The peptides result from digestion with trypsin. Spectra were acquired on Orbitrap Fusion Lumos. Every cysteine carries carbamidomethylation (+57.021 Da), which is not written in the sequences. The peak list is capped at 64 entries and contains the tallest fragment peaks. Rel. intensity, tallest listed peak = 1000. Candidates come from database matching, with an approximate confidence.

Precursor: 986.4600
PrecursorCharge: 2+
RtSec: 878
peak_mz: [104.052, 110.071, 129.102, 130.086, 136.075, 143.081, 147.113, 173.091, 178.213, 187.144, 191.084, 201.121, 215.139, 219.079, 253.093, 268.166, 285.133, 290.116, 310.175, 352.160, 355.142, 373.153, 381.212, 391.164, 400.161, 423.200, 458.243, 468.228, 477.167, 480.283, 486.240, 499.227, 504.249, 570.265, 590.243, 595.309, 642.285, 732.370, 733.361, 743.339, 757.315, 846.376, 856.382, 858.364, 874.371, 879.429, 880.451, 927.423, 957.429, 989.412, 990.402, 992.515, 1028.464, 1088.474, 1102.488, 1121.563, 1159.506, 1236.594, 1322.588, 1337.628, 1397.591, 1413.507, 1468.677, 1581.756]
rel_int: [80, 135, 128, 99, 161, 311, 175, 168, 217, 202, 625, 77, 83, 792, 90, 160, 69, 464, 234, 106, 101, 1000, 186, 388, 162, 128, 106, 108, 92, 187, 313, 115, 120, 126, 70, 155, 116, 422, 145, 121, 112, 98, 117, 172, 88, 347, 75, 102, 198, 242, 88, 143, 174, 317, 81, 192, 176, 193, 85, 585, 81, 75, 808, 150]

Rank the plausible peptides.
SMATIMTDEIFHDVAYK
ID confidence: confident, 99%
Alternatives: none in contention

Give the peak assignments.
147.113 y1; 310.175 y2; 381.212 y3; 480.283 y4; 595.309 y5; 732.370 y6; 879.429 y7; 992.515 y8; 1121.563 y9; 1236.594 y10; 1337.628 y11; 1468.677 y12; 1581.756 y13; 219.079 b2; 290.116 b3; 391.164 b4; 504.249 b5; 129.102 y1-H2O; 130.086 y1-NH3; 373.153 b4-H2O; 486.240 b5-H2O; 191.084 a2; 173.091 int. AT; 187.144 int. TI-CO; 215.139 int. TI; 253.093 int. HD; 285.133 int. FH; 352.160 int. HDV; 400.161 int. FHD; 423.200 int. HDVA; 477.167 int. MTDE; 499.227 int. FHDV; 104.052 imm. M; 110.071 imm. H; 136.075 imm. Y